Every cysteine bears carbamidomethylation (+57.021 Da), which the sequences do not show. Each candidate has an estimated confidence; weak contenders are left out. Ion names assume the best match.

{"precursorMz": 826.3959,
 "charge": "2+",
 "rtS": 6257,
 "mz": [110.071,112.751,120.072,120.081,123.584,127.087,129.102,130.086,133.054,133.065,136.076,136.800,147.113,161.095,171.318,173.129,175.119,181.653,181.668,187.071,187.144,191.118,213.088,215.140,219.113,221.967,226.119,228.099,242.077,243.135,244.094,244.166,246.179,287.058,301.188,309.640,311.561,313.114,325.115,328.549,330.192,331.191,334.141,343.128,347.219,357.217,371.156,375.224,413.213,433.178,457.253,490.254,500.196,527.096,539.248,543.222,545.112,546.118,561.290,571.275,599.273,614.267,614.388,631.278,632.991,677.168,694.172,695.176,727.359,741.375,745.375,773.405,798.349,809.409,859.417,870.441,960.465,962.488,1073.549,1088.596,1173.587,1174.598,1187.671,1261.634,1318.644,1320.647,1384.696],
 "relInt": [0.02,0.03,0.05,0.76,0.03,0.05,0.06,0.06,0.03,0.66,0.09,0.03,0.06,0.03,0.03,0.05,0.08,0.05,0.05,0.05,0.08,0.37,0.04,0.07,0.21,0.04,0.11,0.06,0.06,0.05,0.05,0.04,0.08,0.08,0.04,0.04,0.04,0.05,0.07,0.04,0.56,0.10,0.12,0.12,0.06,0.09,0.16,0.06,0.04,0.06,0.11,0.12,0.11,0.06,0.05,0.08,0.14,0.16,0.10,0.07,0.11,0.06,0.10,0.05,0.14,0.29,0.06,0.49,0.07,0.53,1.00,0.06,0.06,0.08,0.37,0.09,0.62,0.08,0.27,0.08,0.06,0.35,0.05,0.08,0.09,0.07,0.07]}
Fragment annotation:
mz,ion
147.113,y1 +K
246.179,y2 +V
375.224,y3 +E
490.254,y4 +D
561.290,y5 +A
745.375,y7 +PS
859.417,y8 +N
960.465,y9 +T
1073.549,y10 +L
1174.598,y11 +T
1261.634,y12 +S
1318.644,y13 +G
219.113,b2 +FA
334.141,b3 +D
129.102,y1-H2O
130.086,y1-NH3
357.217,y3-H2O
727.359,y7-H2O
191.118,a2
187.071,internal AD
187.144,internal TL-CO
215.140,internal TL
244.094,internal ADG
371.156,internal PSAD
500.196,internal PSADE
599.273,internal PSADEV
120.081,F immonium
Assignment: FADGSTLTNPSADEVK [near certain, 99%]
Elemental formula: C70H110N18O28; Calculated monoisotopic mass: 1650.7737 Da; Error: +2.1 ppm; Bond coverage: 13 of 15; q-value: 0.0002; Stretches of unproven order: F1-A2, P10-S11

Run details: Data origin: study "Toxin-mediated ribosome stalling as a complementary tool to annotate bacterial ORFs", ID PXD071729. The sample was taken from Mycobacterium tuberculosis H37Rv. Enzymatic digestion was performed using trypsin. For these measurements the instrument was Orbitrap Eclipse.